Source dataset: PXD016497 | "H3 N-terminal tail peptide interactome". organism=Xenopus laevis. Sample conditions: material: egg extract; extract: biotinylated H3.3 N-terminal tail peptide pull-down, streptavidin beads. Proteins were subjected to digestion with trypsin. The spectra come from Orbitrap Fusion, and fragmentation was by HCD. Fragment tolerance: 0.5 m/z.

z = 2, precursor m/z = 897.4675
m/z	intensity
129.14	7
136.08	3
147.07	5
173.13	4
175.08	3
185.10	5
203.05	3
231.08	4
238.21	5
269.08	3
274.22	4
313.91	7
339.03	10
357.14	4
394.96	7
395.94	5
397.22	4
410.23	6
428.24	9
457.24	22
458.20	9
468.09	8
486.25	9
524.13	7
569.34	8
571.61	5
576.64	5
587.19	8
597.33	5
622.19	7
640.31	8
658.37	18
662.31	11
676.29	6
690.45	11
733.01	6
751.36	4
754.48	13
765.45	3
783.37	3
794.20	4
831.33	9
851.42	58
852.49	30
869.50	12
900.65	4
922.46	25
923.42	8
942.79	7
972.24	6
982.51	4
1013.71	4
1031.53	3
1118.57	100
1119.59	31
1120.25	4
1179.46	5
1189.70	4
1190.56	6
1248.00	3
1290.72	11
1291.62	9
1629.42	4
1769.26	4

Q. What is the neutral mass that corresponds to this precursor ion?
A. 1792.920 Da, the result of (m/z minus 1.00728) times 2.

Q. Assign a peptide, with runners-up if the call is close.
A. TATTETAPVAPPAEPAAAK - 99%

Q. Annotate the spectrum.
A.
- 129.14: y1-18
- 147.07: y1
- 173.13: b2
- 274.22: b3
- 357.14: b4-18
- 457.24: y5
- 458.20: y5 M+1
- 486.25: b5-18
- 569.34: y6-17
- 587.19: b6-18
- 640.31: y7-17
- 658.37: b7-18
- 676.29: b7
- 754.48: y8
- 851.42: y9
- 852.49: y9 M+1
- 922.46: y10
- 923.42: y10 M+1
- 1118.57: y12
- 1119.59: y12 M+1
- 1189.70: y13
- 1190.56: b13-18
- 1290.72: y14
- 1291.62: y14 M+1

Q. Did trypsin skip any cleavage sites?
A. It has none.

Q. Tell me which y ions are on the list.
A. y1, y5, y8, y9, y10, y12, y13 and y14.

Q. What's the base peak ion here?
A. The peak at m/z 1118.57 is y12: the last 12 residues (PVAPPAEPAAAK), charge 1+.

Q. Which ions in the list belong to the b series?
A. b2, b3 and b7.